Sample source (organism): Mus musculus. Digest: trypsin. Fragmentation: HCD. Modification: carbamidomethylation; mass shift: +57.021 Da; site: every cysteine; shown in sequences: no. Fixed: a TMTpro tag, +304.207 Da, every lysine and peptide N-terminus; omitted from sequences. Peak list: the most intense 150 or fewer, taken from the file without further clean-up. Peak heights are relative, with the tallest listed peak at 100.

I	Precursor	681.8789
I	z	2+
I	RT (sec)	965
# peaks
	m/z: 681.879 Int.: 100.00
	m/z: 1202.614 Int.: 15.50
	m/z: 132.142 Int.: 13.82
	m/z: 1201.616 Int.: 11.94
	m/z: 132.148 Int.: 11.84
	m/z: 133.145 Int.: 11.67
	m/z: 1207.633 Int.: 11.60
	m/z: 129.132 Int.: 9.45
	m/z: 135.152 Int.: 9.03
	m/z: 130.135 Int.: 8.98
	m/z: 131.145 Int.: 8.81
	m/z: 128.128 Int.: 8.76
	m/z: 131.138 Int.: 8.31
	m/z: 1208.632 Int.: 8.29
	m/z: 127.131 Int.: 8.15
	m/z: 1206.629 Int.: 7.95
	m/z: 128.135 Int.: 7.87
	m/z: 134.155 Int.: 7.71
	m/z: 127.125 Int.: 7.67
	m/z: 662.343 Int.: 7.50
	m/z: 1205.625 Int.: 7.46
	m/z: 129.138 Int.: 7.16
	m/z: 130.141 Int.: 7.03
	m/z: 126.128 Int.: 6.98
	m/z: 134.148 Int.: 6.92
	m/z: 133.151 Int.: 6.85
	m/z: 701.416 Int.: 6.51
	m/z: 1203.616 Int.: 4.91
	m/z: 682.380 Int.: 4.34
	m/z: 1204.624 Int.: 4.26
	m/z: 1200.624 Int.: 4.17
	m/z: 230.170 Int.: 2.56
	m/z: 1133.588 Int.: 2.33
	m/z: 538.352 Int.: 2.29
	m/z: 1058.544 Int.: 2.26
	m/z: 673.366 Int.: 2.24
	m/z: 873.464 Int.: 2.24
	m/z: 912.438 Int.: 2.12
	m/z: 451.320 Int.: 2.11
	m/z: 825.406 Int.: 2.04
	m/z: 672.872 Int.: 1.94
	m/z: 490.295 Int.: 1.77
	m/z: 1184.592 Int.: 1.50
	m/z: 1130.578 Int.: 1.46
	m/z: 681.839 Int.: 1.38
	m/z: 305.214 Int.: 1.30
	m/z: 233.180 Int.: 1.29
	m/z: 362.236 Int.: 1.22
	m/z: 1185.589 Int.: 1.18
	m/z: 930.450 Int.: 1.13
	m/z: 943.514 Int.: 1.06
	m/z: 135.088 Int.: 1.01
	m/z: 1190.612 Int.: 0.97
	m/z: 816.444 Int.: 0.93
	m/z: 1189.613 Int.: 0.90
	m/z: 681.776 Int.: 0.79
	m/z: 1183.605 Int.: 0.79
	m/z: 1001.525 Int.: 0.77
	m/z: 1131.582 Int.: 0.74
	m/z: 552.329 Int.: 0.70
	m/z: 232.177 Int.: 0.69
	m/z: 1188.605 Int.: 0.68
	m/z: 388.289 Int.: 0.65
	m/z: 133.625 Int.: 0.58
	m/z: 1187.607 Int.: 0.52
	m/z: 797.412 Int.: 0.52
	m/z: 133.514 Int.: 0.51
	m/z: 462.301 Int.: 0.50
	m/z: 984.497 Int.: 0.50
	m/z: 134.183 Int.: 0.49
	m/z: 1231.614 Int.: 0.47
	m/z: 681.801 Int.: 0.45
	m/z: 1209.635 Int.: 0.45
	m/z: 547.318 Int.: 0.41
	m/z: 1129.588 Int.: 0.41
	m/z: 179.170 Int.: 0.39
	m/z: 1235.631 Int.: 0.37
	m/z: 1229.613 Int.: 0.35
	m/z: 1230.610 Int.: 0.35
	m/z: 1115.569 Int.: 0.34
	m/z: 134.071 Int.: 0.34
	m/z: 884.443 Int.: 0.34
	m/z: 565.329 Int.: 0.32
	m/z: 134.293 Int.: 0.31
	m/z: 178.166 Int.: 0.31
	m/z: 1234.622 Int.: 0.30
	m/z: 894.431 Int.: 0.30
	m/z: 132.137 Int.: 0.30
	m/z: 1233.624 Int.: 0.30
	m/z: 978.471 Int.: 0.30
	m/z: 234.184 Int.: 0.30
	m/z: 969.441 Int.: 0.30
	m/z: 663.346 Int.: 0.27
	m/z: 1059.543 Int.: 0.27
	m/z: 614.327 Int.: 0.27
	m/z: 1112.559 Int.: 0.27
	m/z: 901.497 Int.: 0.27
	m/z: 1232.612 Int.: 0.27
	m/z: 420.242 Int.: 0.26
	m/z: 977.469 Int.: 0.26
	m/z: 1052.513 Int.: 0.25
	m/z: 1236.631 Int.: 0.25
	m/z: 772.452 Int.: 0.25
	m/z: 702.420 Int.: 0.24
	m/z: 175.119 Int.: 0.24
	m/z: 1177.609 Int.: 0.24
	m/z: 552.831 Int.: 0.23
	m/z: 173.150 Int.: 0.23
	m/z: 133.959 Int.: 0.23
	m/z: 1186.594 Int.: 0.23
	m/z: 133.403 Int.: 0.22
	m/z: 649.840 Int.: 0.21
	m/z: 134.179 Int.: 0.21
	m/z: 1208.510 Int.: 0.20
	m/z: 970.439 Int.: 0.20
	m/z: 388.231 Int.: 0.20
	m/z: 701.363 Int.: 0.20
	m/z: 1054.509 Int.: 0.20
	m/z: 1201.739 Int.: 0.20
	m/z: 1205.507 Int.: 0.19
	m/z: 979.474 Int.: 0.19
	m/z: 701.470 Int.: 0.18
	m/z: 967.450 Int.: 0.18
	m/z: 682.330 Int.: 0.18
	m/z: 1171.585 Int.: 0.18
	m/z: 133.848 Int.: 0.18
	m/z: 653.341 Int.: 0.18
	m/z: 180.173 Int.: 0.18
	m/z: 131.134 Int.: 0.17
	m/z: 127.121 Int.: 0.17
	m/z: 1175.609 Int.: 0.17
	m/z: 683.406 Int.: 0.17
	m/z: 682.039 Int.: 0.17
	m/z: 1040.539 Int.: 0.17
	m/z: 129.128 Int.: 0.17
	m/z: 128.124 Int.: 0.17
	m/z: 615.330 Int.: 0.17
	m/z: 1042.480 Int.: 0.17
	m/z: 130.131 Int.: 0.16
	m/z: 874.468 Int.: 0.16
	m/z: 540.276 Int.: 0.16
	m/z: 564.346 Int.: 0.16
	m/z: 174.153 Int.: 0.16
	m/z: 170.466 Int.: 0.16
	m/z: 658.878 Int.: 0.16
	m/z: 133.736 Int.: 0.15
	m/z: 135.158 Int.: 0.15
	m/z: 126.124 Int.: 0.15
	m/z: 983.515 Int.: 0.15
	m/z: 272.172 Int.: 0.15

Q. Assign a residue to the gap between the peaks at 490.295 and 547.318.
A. Delta = 57.023; match: glycine (G) (residue mass 57.021).

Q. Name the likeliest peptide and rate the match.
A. GQGDYSK - 0.99

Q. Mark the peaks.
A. 126.124 is reporter ion, 126.128 is reporter ion, 127.121 is reporter ion, 127.125 is reporter ion, 127.131 is reporter ion, 128.124 is reporter ion, 128.128 is reporter ion, 128.135 is reporter ion, 129.128 is reporter ion, 129.132 is reporter ion, 129.138 is reporter ion, 130.131 is reporter ion, 130.135 is reporter ion, 130.141 is reporter ion, 131.134 is reporter ion, 131.138 is reporter ion, 131.145 is reporter ion, 132.137 is reporter ion, 132.142 is reporter ion, 132.148 is reporter ion, 133.145 is reporter ion, 133.151 is reporter ion, 134.148 is reporter ion, 134.155 is reporter ion, 135.152 is reporter ion, 135.158 is reporter ion, 305.214 is whole tag, 362.236 is b1, 451.320 is y1, 462.301 is a2, 490.295 is b2, 538.352 is y2, 547.318 is b3, 662.343 is b4, 663.346 is b4 iso1, 672.872 is precursor-18^2, 673.366 is precursor-17^2, 681.879 is precursor^2, 682.380 is precursor^2 iso1, 683.406 is y3-18, 701.416 is y3, 702.420 is y3 iso1, 797.412 is a5, 816.444 is y4, 825.406 is b5, 873.464 is y5, 874.468 is y5 iso1, 884.443 is a6, 894.431 is b6-18, 912.438 is b6, 983.515 is y6-18, 984.497 is y6-17, 1001.525 is y6

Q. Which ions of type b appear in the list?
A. b1, b2, b3, b4, b5 and b6.

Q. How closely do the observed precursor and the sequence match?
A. Calculated m/z 681.8791 implies an error of -0.3 ppm.

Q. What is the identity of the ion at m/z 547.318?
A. m/z 547.318 represents b3, namely the first 3 residues (GQG), charge 1+.